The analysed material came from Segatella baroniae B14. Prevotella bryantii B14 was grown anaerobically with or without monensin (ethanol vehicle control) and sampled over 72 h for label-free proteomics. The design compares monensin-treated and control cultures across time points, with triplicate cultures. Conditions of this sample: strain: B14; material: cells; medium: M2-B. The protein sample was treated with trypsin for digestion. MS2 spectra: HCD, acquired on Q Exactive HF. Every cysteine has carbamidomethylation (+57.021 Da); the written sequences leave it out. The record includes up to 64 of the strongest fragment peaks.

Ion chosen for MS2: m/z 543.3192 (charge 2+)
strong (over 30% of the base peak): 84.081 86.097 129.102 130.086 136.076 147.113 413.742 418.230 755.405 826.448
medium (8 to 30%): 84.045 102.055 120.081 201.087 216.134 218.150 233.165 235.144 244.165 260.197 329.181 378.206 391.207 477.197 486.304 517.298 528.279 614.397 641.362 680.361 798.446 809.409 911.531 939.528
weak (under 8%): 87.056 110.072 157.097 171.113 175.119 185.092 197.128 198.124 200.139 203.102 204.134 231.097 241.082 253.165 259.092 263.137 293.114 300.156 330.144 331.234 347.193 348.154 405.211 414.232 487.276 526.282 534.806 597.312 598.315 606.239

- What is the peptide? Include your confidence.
  1) LREELNALK - confident

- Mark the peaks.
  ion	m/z
y1-18	129.102
L/I immonium	86.097
y1	147.113
b7	826.448
K-17 immonium	84.081
y1-17	130.086
b6	755.405
E immonium	102.055
a7	798.446
b8	939.528
y2	260.197
a8	911.531
E-18 immonium	84.045
b6^2+	378.206
b5	641.362
b4	528.279
b7-17	809.409
precursor-17^2+	534.806
N immonium	87.056
b2-17	253.165
y3	331.234
b7-17^2+	405.211
Probably co-isolated: SKPSYEEEYVAEAK, 3+, precursor 543.93. Ions: b2 216.134, y2 218.150, y3 347.193, y4 418.230, y5 517.298, y6 680.361